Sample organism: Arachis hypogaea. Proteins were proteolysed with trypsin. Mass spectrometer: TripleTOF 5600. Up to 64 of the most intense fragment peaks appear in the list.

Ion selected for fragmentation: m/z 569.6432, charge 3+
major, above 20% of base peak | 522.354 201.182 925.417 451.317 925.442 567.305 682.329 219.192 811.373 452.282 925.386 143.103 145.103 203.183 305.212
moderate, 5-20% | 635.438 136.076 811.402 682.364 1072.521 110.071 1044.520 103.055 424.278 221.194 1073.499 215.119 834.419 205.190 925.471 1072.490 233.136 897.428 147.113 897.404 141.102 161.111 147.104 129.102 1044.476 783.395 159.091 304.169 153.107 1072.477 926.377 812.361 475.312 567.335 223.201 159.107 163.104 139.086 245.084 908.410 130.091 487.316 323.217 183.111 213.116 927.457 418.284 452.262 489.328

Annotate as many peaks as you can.
451.317 [y1 +K[iTRAQ8plex]], 522.354 [y2 +A], 635.438 [y3 +I], 452.282 [b1 +[iTRAQ8plex]-F], 567.305 [b2 +D], 682.329 [b3 +D], 811.373 [b4 +E], 925.417 [b5 +N], 1072.490 [b6 +F], 424.278 [a1], 897.428 [a5], 305.212 [whole tag], 1073.499 [b6+i]

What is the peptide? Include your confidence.
[iTRAQ8plex]-FDDENFIAK[iTRAQ8plex]
Estimated confidence: confident, 99%
Other contenders: none in contention

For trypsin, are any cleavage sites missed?
Missed sites: 0.

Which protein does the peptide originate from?
peptidylprolyl isomerase (Ahy_B08g089978, A0A444XZ95), residues 1098 to 1106 (not unique: other genes encoding it, 1).